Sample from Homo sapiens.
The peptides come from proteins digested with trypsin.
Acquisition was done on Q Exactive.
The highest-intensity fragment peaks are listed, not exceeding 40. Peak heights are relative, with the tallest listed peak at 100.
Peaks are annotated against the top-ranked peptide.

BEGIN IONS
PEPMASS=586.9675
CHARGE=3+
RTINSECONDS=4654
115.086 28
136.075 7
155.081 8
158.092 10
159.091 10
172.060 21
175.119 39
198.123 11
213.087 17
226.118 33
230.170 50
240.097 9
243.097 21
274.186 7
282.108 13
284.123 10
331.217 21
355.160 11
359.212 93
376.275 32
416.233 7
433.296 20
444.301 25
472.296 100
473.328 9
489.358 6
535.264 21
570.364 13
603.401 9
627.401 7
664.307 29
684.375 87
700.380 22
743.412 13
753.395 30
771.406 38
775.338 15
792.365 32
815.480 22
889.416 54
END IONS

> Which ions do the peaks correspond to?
[(175.119, "y(1)"), (274.186, "y(2)"), (535.264, "y(4)"), (664.307, "y(5)"), (792.365, "y(6)"), (889.416, "y(7)"), (359.212, "b(1)"), (472.296, "b(2)"), (684.375, "b(4)"), (771.406, "b(5)"), (158.092, "y(1)-NH3"), (775.338, "y(6)-NH3"), (753.395, "b(5)-H2O"), (331.217, "a(1)"), (444.301, "a(2)"), (743.412, "a(5)"), (198.123, "int(PQ-CO)"), (213.087, "int(PD)"), (226.118, "int(PQ)"), (355.160, "int(PQE)"), (230.170, "tag ion")]

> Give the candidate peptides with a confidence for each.
[TMT6plex]-ELPDSVPQEC[Carbamidomethyl]TVR
ID confidence: firm
Alternatives: none found